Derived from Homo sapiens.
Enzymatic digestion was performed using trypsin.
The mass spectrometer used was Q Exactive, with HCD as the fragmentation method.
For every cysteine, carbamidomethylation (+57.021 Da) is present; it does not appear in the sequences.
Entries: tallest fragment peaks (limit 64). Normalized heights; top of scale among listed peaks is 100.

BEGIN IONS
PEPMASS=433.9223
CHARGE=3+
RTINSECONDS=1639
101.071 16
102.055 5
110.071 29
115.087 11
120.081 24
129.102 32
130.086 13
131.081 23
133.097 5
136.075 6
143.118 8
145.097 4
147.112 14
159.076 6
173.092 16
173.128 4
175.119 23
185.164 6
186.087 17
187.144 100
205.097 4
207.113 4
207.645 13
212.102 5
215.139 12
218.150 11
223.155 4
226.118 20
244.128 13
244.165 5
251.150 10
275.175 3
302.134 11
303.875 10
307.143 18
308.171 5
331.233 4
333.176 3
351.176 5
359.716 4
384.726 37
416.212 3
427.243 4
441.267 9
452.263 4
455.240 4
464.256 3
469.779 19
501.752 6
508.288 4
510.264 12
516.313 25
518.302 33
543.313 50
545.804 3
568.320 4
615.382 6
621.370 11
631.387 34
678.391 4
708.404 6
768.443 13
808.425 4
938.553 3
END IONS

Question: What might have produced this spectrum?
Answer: TLFGLHLSQKR
Confidence: 99%

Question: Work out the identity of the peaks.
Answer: 101.071 immonium Q | 110.071 immonium H | 120.081 immonium F | 175.119 y1 | 187.144 a2 | 205.097 int(FG) | 215.139 b2 | 223.155 int(LH-CO) | 251.150 int(LH) | 308.171 int(GLH) | 384.726 y6²⁺ | 441.267 y7²⁺ | 455.240 int(FGLH) | 469.779 y8²⁺ | 518.302 y4 | 543.313 y9²⁺ | 631.387 y5 | 768.443 y6 | 938.553 y8
Apparently also in the isolation window: GGVHLTKDPNVVGQLAK/4 at m/z 434.00, with 147.112 y1 | 218.150 y2 | 331.233 y3 | 351.176 b4 | 516.313 y5 | 615.382 y6 | 808.425 b8